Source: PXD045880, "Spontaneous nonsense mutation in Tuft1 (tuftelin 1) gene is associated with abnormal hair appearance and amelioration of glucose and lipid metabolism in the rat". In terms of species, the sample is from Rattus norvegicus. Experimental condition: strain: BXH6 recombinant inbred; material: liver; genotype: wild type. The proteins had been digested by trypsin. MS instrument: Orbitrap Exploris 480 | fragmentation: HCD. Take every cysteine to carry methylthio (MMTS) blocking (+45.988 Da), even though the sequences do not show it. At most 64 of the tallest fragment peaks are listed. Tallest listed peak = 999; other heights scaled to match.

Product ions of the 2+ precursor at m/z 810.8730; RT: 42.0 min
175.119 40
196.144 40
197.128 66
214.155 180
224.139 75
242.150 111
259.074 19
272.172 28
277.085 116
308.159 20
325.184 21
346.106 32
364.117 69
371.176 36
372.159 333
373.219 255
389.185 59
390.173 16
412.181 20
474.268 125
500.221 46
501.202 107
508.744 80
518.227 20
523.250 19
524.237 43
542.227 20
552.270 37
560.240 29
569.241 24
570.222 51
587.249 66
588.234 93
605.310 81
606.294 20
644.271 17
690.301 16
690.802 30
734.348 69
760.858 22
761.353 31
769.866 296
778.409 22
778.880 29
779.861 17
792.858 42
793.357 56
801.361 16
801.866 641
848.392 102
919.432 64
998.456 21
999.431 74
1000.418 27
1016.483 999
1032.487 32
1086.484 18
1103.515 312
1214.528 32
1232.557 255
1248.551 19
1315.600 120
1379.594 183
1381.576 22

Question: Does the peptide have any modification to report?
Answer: Yes, as follows: oxidation on M3.

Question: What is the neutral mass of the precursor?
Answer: Result 1619.731 Da; calc: (m/z − 1.00728) × 2.

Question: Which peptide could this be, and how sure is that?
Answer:
1. QLM(ox)ESPANEMTPTR | 0.99

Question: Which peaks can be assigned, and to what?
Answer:
ion	m/z
y(1)	175.12
y(3)	373.22
y(4)	474.27
y(5)	605.31
y(6)	734.35
y(7)	848.39
y(8)	919.43
y(9)	1016.48
y(9)++	508.74
y(10)	1103.52
y(11)	1232.56
y(12)	1379.59
y(12)++	690.30
b(2)	242.15
b(3)	389.19
b(4)	518.23
y(10)-NH3	1086.48
y(12)-CH4SO	1315.60
b(2)-H2O	224.14
b(3)-CH4SO	325.18
b(3)-H2O	371.18
b(3)-NH3	372.16
b(4)-H2O	500.22
b(4)-NH3	501.20
b(5)-H2O	587.25
b(5)-NH3	588.23
a(2)	214.16
prec-H2O++	801.87
internal M(ox)E-H2O	259.07
internal M(ox)E	277.09
internal M(ox)ES-H2O	346.11
internal M(ox)ES	364.12
internal PANE	412.18
internal PANEMT	644.27

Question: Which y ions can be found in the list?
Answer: y1, y3, y4, y5, y6, y7, y8, y9, y10, y11 and y12.

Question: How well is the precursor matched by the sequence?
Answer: Calculated m/z 810.8714 implies an error of +1.9 ppm.

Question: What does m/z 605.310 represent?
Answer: The ion observed at m/z 605.310 is y(5). It represents the last 5 residues (MTPTR), charge 1+.